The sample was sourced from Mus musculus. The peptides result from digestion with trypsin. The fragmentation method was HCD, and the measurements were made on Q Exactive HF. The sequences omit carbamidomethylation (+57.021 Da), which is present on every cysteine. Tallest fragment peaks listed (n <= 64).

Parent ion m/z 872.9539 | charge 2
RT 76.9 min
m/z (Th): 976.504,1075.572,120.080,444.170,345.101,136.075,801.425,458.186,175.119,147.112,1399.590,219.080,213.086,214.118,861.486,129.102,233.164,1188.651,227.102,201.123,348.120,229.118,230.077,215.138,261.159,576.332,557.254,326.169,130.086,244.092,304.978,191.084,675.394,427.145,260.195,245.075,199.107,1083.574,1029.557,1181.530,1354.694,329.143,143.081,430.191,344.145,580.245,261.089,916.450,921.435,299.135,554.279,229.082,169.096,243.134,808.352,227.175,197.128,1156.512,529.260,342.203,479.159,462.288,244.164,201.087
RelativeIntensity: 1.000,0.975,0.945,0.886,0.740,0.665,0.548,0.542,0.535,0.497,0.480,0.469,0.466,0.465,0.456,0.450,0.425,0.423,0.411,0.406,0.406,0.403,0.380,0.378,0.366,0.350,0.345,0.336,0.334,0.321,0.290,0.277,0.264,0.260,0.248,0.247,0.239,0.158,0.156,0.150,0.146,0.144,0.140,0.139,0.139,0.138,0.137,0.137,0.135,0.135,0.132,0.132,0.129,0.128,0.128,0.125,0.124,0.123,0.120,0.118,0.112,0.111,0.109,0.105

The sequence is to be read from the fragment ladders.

Precursor: m/z 872.9539; charge: 2+; neutral mass: 1743.893 Da.

With water plus a proton (19.018) as the starting point, the y ladder from the C-terminus reads:
y1 147.112: +128.094 = K
y2 260.195: +113.083 = L/I
y4 462.288: +202.093 = a gap (could be A + M, or T + T, in either order)
y5 576.332: +114.044 = N
y6 675.394: +99.062 = V
y7 861.486: +186.092 = W
y8 976.504: +115.018 = a mass that would fit D
y9 1075.572: +99.068 = V
y10 1188.651: +113.079 = L/I
Mass difference, last y ion to MH+: 556.25 = an unread stretch

We read the b series from the N-terminus, starting from a proton (1.007):
b2 214.118: +213.111 = a gap (could be G + R, or N + V, in either order)
b3 329.143: +115.025 = D
b4 444.170: +115.027 = D
b5 557.254: +113.084 = L/I

These singly charged ions give only part of the sequence: {213.111}DDLLV{115.018}WVN{202.093}LK. Read L as L or I.

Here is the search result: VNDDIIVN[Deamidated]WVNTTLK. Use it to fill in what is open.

213.111 = VN (calculated 213.111)
115.018 = N[Deamidated] (calculated 115.027)
202.093 = TT (calculated 202.095)
Its calculated mass is 1743.904 Da, and the precursor gives 1743.893.

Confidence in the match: 0.99
Explained peaks:
y(1)-H2O: 129.10
y(1)-NH3: 130.09
y(1): 147.11
b(2): 214.12
y(2): 260.20
b(3): 329.14
DII internal: 342.20
DDI internal: 344.15
NDD internal: 345.10
b(4)-NH3: 427.15
b(4): 444.17
NDDI internal: 458.19
y(4): 462.29
a(5): 529.26
b(5): 557.25
y(5): 576.33
y(6): 675.39
y(7): 861.49
y(8): 976.50
y(9): 1075.57
y(10): 1188.65